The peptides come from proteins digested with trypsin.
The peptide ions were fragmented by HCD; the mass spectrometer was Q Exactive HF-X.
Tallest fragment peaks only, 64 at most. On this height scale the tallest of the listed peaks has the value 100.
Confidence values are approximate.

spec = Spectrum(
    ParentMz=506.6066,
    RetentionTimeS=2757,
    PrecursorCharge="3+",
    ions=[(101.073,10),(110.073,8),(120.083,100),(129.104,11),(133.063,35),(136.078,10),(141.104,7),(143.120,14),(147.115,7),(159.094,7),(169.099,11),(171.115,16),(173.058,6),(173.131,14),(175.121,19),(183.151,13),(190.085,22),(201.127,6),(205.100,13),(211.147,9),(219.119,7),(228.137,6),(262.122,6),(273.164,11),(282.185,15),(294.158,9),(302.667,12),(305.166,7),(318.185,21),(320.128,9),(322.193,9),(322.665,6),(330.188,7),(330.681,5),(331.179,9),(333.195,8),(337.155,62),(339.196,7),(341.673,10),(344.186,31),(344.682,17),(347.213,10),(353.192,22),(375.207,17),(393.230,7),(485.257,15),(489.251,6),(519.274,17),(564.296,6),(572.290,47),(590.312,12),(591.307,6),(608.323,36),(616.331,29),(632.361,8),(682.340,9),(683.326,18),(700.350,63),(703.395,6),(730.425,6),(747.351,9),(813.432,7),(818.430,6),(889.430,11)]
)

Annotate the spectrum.
y1 175.121
y2 322.193
y3 485.257
y4 572.290
y5 700.350
y6 813.432
b3 294.158
b4 393.230
b6 608.323
b7²⁺ 353.192
y2-NH3 305.166
y5-H2O 682.340
y5-NH3 683.326
y5-H2O²⁺ 341.673
b6-H2O 590.312
b7-H2O²⁺ 344.186
b7-NH3²⁺ 344.682
a2 129.104
int. PI-CO 183.151
int. PI 211.147
imm. Q 101.073
imm. H 110.073
imm. F 120.083
imm. Y 136.078

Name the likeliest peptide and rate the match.
1. GVHVNTPIQSYFR, probability 99%

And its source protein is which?
Fe-S cluster assembly protein SufB (sufB, A0AB35G1S8, Leuconostoc gelidum), residues 187 to 199; number of other genes with the same peptide: 2.

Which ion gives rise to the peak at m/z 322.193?
m/z 322.193 corresponds to y2, i.e. the last 2 residues (FR), charge 1+.